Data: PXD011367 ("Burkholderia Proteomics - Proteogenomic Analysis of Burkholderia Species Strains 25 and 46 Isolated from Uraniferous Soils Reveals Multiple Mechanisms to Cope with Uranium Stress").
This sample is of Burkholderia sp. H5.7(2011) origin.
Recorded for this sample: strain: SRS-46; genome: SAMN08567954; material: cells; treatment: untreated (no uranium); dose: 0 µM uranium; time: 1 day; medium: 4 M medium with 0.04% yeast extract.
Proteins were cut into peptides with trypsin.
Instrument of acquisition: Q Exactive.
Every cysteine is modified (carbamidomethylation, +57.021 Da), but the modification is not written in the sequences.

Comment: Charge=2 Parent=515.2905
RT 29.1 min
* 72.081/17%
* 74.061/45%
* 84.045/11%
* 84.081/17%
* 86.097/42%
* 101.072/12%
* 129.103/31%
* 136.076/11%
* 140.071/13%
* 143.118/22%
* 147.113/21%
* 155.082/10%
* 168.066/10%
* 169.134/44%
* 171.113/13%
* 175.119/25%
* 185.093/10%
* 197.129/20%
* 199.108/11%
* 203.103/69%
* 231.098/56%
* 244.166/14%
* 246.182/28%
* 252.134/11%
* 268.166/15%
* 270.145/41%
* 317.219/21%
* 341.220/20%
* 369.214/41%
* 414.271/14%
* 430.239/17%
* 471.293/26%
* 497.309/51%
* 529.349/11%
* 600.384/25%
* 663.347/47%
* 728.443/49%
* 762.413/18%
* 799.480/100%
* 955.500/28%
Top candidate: TEAGAAQLLR (secure)
Elemental formula: C43H76N14O15
Bonds covered: 5 of 9
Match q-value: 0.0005
Measured neutral mass: 1028.566 Da
Order not fixed by the main ion series: T1-E2, G4-A5, Q7-L9
Annotation:
* 72.081/17% ?
* 74.061/45% a1+
* 84.045/11% immonium E-H2O
* 84.081/17% ?
* 86.097/42% immonium L/I
* 101.072/12% immonium Q
* 129.103/31% ?
* 136.076/11% ?
* 140.071/13% ?
* 143.118/22% ?
* 147.113/21% ?
* 155.082/10% ?
* 168.066/10% ?
* 169.134/44% ?
* 171.113/13% ?
* 175.119/25% y1+
* 185.093/10% ?
* 197.129/20% ?
* 199.108/11% ?
* 203.103/69% a2+
* 231.098/56% b2+
* 244.166/14% ?
* 246.182/28% ?
* 252.134/11% ?
* 268.166/15% ?
* 270.145/41% ?
* 317.219/21% ?
* 341.220/20% ?
* 369.214/41% ?
* 414.271/14% ?
* 430.239/17% ?
* 471.293/26% ?
* 497.309/51% ?
* 529.349/11% y4+
* 600.384/25% y5+
* 663.347/47% ?
* 728.443/49% y7+
* 762.413/18% ?
* 799.480/100% y8+
* 955.500/28% ?